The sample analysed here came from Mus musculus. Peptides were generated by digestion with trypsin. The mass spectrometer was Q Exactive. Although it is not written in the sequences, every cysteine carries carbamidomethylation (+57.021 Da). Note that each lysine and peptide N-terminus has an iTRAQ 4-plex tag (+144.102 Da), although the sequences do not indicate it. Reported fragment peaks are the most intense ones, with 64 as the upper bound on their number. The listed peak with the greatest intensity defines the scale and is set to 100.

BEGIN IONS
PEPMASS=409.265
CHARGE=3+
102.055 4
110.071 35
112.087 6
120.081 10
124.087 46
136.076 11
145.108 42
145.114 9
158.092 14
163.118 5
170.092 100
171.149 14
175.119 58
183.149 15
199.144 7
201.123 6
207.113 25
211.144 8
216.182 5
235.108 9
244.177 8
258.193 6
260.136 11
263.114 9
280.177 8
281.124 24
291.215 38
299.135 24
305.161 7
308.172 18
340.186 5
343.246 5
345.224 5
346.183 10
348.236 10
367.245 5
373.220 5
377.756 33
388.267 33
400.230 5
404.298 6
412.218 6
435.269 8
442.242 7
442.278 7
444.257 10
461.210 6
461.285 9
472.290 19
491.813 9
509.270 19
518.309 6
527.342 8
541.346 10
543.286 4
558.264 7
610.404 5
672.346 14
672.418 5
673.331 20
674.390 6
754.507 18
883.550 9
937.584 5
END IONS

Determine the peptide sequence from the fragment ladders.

A precursor at m/z 409.265 with charge 3+ means a neutral mass of 1224.773 Da.

The y ladder begins at 19.018 (water plus a proton) and is read from the C-terminus:
y1 291.215: +272.197 = K(+144.10)
y2 388.267: +97.052 = P
y(n) 754.507: +366.240 = an unassigned stretch
y(n) 883.550: +129.043 = E
Spacing between the final y ion and MH+: 342.23 = a mass that would fit V + V, after taking off the terminal +144.10

The b-ion series, read from the N-terminus, with a start of 1.007 (one proton):
b1 244.177: +243.170 = V with the terminal +144.10
b2 343.246: +99.069 = V
b3 472.290: +129.044 = E

That gives VVE(366.240 Da)PK; these steps do not settle the rest.

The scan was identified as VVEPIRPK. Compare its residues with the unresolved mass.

PIR accounts for the 366.240 gap (calc. 366.238).
Total: 1224.780 Da calculated, 1224.773 Da from the precursor.

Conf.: 99%
Assigned peaks: {"y1": 291.215, "y2": 388.267, "y5": 754.507, "y5++": 377.756, "y6": 883.550, "y6++": 442.278, "y7++": 491.813, "b1": 244.177, "b2": 343.246, "b3": 472.290, "y3-NH3": 527.342, "a1": 216.182, "internal-EPI": 340.186, "internal-PIR": 367.245, "immonium E": 102.055, "immonium R-NH3": 112.087, "tag ion": 145.108}